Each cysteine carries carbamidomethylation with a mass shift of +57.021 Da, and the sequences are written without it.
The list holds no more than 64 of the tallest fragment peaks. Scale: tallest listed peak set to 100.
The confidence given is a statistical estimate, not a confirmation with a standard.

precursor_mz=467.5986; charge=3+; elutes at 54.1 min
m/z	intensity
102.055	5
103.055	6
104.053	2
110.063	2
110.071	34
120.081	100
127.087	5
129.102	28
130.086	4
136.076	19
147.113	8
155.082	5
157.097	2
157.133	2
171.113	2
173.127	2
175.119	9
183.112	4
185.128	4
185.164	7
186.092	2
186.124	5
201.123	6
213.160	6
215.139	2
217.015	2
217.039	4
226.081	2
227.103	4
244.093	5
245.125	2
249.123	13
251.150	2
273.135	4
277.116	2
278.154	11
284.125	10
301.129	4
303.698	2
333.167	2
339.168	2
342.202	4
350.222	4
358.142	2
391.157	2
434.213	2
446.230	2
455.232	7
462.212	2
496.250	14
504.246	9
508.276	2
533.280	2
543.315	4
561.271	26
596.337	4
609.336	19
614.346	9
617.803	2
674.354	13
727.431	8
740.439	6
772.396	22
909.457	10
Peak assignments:
129.102: y1-H2O
561.271: y5
674.354: y6
278.154: y2
504.246: y4
614.346: b6
147.113: y1
727.431: b7
102.055: imm. E
130.086: y1-NH3
185.128: b2
596.337: b6-H2O
157.133: a2
104.053: imm. M
Best candidate: LAKVDSLLGPEMK
Probability: 0.99
Alternatives: none found
Elemental formula: C62H109N15O19S | Monoisotopic mass: 1399.7745 Da | Explained intensity: 26% | Bond coverage: 7 of 12 | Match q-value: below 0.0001 | Protein match: Carbamoyl phosphate synthase large chain (carB, Q8DUP3)

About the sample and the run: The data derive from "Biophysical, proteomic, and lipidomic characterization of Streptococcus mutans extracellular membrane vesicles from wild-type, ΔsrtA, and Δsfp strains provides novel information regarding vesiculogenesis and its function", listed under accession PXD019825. Taxonomy: Streptococcus mutans serotype C. Sample details: material: cytoplasmic membrane; medium: Terleckyj defined medium; genotype: srtA deletion. The digesting enzyme was trypsin. Tandem mass spectra were obtained on Q Exactive HF.